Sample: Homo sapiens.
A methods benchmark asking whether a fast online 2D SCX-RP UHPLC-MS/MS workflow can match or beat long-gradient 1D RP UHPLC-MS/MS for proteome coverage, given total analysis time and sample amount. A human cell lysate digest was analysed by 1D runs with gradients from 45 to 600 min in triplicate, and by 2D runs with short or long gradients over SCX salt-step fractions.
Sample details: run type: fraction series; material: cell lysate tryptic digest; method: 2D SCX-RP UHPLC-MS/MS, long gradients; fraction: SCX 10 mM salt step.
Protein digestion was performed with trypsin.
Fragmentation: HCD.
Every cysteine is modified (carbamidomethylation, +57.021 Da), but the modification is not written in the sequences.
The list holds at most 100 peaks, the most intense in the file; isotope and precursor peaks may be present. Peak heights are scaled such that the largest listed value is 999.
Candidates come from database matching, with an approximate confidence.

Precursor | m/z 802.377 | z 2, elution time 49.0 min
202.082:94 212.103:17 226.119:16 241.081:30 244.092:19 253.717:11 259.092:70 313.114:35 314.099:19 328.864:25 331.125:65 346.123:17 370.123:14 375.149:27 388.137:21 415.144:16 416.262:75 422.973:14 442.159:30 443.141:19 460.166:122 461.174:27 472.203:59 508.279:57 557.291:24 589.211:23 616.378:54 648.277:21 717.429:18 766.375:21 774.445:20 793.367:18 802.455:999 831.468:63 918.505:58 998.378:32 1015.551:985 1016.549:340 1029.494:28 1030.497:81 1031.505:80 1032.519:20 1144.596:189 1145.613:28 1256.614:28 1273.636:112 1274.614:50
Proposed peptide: NSEEQ(deam)PSGGTTVLQR
Posterior probability: 0.99
Elemental formula: C64H106N20O28
Calculated mass: 1602.7485 Da
Intensity explained: 62%
Cleavages seen: 10 of 14
Protein's organism: Homo sapiens
Ion assignments: 202.082 b2 | 241.081 int. EE-18 | 259.092 int. EE | 313.114 b3-18 | 314.099 b3-17 | 331.125 b3 | 346.123 int. SEE | 370.123 int. EEQ(deam)-18 | 388.137 int. EEQ(deam) | 416.262 y3 | 442.159 b4-18 | 443.141 b4-17 | 460.166 b4 | 461.174 b4 iso1 | 508.279 y10^2+ | 589.211 b5 | 616.378 y5 | 717.429 y6 | 774.445 y7 | 793.367 parent-18^2+ | 831.468 y8 | 918.505 y9 | 1015.551 y10 | 1016.549 y10 iso1 | 1144.596 y11 | 1256.614 y12-17 | 1273.636 y12